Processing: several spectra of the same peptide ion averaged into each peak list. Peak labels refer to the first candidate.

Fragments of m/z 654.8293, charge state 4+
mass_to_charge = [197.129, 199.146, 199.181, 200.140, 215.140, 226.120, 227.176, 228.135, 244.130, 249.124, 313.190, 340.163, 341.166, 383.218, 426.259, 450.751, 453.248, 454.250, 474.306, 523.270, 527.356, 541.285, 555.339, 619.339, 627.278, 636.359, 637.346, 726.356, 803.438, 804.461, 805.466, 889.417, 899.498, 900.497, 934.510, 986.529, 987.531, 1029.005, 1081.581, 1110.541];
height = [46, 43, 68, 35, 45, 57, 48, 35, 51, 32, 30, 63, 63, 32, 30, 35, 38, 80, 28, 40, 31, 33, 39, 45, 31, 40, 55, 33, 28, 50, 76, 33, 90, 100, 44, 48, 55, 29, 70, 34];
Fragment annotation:
383.218 y3 +HAR
627.278 y5 +ED
726.356 y6 +V
889.417 y7 +Y
1029.005 y17 2+
1110.541 y18 2+ +Y
986.529 b17-H2O 2+
Top hit: SLPVYGNGQQIRDWLYVEDHAR (prob. 0.90)
PTMs: none; Elemental formula: C117H174N34O35; Backbone bonds with an ion: 6 of 21; Source protein: dTDP-glucose 4,6-dehydratase 2 (rffG, P27830); Protein's organism: Escherichia coli

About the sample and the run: In terms of species, the sample is from Escherichia coli. MS2 fragmentation method: HCD.